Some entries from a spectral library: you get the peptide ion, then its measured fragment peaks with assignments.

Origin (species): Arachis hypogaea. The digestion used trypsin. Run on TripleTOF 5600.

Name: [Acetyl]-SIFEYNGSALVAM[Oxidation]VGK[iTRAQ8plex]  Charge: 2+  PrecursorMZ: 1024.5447
<peaks>
136.080/20
143.104/18
175.117/20
203.180/18
219.195/35
225.121/18 [b2-H2O+]
227.102/20
255.095/20
259.091/29
277.123/24
305.211/18 [intact tag]
390.197/29 [b3+]
390.213/23
396.185/26
420.224/18
451.326/33 [y1+]
454.213/20
508.330/29 [y2+]
519.232/26
519.255/22 [b4+]
570.279/20
601.254/28
602.276/25
607.403/22 [y3+]
671.367/31
719.380/19
732.348/29
825.483/38 [y5+]
924.549/29 [y6+]
946.438/32
966.534/20
976.566/18
995.530/40
1037.636/18 [y7+]
1125.518/17
1138.461/27
1367.708/20
1372.544/20
2047.006/100
2047.073/100
</peaks>
Assignment confidence: secure, 99%

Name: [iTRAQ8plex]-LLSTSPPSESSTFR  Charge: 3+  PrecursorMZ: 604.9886
<peaks>
110.074/58
136.076/46
141.093/37
145.108/29
159.101/37
161.113/29
171.081/27
175.120/27 [y1+]
201.185/77
203.182/31
219.194/46
288.210/44
305.209/27
323.218/27
376.250/27
418.297/100 [b1+]
434.268/24
451.319/78
468.264/24
491.269/25
531.377/50 [b2+]
545.302/33
552.364/25
597.301/58 [y5+]
597.333/52
600.394/26 [b3-H2O+]
618.419/33 [b3+]
701.422/35
726.335/25 [y6+]
728.331/27
729.366/25
788.485/24 [b5-H2O+]
789.428/35
807.507/27
813.362/29 [y7+]
910.402/33
910.438/96 [y8+]
1007.466/87 [y9+]
1007.498/38
1578.826/27
</peaks>
Assignment confidence: secure, 99%